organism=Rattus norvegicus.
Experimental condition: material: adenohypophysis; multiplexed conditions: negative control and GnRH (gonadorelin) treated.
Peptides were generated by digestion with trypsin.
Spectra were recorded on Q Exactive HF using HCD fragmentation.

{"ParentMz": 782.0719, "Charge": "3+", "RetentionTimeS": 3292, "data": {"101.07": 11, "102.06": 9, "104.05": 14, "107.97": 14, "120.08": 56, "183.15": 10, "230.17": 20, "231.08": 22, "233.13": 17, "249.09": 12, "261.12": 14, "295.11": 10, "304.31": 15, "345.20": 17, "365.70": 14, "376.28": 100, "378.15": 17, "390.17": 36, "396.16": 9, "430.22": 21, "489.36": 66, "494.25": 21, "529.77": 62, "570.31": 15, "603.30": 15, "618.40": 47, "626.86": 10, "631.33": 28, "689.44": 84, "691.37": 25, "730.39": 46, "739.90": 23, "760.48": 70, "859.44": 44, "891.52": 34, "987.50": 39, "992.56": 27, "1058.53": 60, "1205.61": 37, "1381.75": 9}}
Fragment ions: 376.28 [y1 +K(+229.16)]; 489.36 [y2 +I]; 618.40 [y3 +E]; 689.44 [y4 +A]; 760.48 [y5 +A]; 891.52 [y6 +M]; 992.56 [y7 +T]; 570.31 [y8^2+ +M(+15.99)]; 345.20 [b1 +(+229.16)-N(+0.98)]; 631.33 [b4 +ATN]; 730.39 [b5 +V]; 859.44 [b6 +E]; 987.50 [b7 +Q]; 1058.53 [b8 +A]; 1205.61 [b9 +F]; 231.08 [internal M(+15.99)T-18]; 249.09 [internal M(+15.99)T]; 295.11 [internal FM(+15.99)]; 378.15 [internal FM(+15.99)T-18]; 396.16 [internal FM(+15.99)T]; 101.07 [immonium Q]; 102.06 [immonium E]; 104.05 [immonium M]; 120.08 [immonium F]; 230.17 [cleaved tag]
Best candidate: (+229.16)-N(+0.98)ATNVEQAFM(+15.99)TMAAEIK(+229.16)
Probability correct: 95%
Also possible: nothing close
Elemental formula: C95[13C]8H168N22[15N]2O33S2; Calculated mass: 2343.1856 Da; Error: +3.5 ppm; Cleavages seen: 14 of 16; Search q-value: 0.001; Measured neutral mass: 2343.194 Da; Order not fixed by the main ion series: A2-N4